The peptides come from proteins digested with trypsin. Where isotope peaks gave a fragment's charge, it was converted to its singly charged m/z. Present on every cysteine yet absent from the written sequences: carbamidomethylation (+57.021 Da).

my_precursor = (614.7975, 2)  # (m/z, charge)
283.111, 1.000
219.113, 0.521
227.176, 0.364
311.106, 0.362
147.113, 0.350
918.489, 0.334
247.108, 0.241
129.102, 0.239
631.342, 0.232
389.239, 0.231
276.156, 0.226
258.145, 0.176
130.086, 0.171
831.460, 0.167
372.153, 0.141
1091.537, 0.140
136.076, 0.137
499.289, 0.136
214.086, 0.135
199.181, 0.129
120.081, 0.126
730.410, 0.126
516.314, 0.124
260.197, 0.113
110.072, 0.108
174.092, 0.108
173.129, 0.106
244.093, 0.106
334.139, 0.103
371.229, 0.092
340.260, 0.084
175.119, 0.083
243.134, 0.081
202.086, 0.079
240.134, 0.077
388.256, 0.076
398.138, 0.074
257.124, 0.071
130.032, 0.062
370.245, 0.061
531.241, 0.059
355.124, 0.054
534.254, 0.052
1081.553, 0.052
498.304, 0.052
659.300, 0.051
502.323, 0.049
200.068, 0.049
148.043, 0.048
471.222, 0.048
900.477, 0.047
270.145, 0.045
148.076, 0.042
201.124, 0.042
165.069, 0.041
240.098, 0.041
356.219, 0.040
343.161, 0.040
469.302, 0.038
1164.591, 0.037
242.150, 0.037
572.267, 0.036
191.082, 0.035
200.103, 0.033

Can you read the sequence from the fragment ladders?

The neutral mass calculated from the precursor m/z 614.7975 and charge 2+ is 1227.580 Da.

y series, read from the C-terminus, starting from water plus a proton (19.018):
y1 147.113: +128.095 = K
y2 260.197: +113.084 = L/I
y3 388.256: +128.059 = Q
y4 516.314: +128.058 = Q
y5 631.342: +115.028 = D
y6 730.410: +99.068 = V
y7 831.460: +101.050 = T
y8 918.489: +87.029 = S
y9 1081.553: +163.064 = Y
Spacing between the final y ion and MH+: 147.03 = M(+15.99)

b ladder (N-terminus first), start = proton (1.007):
b2 311.106: +310.099 = possibly M(+15.99) + Y
b3 398.138: +87.032 = S

Record: peptide M[Oxidation]YSTVDQQIK, matched; mass 1227.581 Da, calculated. The mass differences alone cannot distinguish L from I.

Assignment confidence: secure
Annotation: y1-H2O at 129.10 | y1-NH3 at 130.09 | imm(Y) at 136.08 | y1 at 147.11 | TV-CO internal at 173.13 | TV internal at 201.12 | QI internal at 242.15 | DQ internal at 244.09 | b2-CH4SO at 247.11 | QQ internal at 257.12 | y2 at 260.20 | a2 at 283.11 | b2 at 311.11 | b3-CH4SO at 334.14 | VDQ internal at 343.16 | y3-H2O at 370.25 | y3-NH3 at 371.23 | DQQ internal at 372.15 | y3 at 388.26 | b3 at 398.14 | VDQQ internal at 471.22 | y4-H2O at 498.30 | y4-NH3 at 499.29 | y4 at 516.31 | b5-CH4SO at 534.25 | y5 at 631.34 | y6 at 730.41 | y7 at 831.46 | y8-H2O at 900.48 | y8 at 918.49 | y9 at 1081.55